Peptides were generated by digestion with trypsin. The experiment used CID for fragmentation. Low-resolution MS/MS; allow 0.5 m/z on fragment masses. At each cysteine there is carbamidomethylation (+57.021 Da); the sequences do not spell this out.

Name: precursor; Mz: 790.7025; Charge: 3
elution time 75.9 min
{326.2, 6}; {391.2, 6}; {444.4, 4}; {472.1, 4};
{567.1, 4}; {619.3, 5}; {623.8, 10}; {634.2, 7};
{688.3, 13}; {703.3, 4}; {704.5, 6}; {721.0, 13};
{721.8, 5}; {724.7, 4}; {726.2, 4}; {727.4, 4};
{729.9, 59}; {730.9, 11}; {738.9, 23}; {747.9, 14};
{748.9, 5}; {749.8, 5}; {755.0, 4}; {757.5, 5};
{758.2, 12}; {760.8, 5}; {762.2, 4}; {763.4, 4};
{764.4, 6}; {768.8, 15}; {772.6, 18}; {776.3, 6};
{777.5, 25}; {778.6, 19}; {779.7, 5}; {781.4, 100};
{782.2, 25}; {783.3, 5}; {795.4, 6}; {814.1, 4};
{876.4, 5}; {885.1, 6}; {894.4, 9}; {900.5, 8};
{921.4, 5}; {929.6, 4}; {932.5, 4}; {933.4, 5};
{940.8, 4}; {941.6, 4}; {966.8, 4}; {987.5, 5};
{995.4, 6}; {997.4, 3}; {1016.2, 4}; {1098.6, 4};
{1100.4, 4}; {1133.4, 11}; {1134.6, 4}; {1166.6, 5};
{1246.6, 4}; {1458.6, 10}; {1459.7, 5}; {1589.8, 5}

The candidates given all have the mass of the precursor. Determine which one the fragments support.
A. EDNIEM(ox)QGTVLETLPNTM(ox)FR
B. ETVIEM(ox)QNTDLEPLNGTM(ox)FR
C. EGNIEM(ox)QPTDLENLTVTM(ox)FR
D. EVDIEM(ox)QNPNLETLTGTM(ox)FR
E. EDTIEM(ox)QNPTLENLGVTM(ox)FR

A = EDNIEM(ox)QGTVLETLPNTM(ox)FR. Matched fragment ions of the b and y series: 13 for A, 1 for B, 2 for C, 2 for D and 1 for E.

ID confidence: firm
Peak identities:
- 391.2: y6^2+
- 472.1: b4
- 567.1: b10^2+
- 619.3: y10^2+
- 623.8: b11^2+
- 688.3: b12^2+
- 729.9: b13-H2O^2+
- 738.9: b13^2+ or y13-H2O^2+
- 747.9: y13^2+
- 764.4: y6-NH3
- 781.4: y6
- 782.2: y6 isotope
- 795.4: b14^2+
- 894.4: y7
- 933.4: b8
- 995.4: y8
- 997.4: y17-H2O^2+
- 1098.6: b19^2+
- 1133.4: b10
- 1134.6: b10 isotope
- 1246.6: b11
- 1458.6: b13-H2O
- 1459.7: b13-H2O isotope
- 1589.8: b14